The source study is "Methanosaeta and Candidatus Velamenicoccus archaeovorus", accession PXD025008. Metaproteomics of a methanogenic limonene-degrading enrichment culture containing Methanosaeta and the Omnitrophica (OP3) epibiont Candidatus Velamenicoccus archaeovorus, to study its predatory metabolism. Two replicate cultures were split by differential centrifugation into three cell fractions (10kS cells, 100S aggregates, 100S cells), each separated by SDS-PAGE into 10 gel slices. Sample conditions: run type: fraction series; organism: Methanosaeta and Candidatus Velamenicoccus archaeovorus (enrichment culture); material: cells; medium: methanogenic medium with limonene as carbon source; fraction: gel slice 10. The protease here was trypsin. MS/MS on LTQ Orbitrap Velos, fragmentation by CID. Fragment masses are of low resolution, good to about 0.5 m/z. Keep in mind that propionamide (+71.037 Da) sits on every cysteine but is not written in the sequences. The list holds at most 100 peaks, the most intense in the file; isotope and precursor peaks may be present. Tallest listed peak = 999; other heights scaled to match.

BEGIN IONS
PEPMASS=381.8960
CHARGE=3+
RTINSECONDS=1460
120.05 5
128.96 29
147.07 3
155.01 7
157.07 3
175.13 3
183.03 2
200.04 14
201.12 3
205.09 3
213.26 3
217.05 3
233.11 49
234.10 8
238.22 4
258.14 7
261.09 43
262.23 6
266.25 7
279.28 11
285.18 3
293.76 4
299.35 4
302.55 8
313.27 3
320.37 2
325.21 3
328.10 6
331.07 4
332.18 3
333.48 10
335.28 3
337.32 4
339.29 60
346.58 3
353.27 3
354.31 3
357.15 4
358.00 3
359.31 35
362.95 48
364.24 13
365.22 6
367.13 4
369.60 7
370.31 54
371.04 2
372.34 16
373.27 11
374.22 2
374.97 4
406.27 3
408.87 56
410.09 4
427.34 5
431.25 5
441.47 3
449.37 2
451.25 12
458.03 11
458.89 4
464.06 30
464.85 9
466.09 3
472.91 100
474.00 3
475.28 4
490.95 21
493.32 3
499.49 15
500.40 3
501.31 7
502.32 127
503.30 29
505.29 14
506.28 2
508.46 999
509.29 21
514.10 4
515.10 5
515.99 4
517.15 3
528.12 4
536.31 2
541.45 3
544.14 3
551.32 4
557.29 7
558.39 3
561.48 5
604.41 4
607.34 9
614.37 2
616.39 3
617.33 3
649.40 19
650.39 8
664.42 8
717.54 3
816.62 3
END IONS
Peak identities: 339.29 is y9+++, 359.31 is y6++, 362.95 is y10+++, 408.87 is y7++, 472.91 is y8++, 508.46 is y9++
Likeliest peptide: GAAQVLETVKK (99%)
Modifications: none | Elemental formula: C50H90N14O16 | Precursor error: +0.2 ppm | Share of listed intensity explained: 60% | Backbone bonds with an ion: 5 of 10 | Precursor neutral mass: 1142.666 Da | Residues whose order the peaks leave open: L6-K11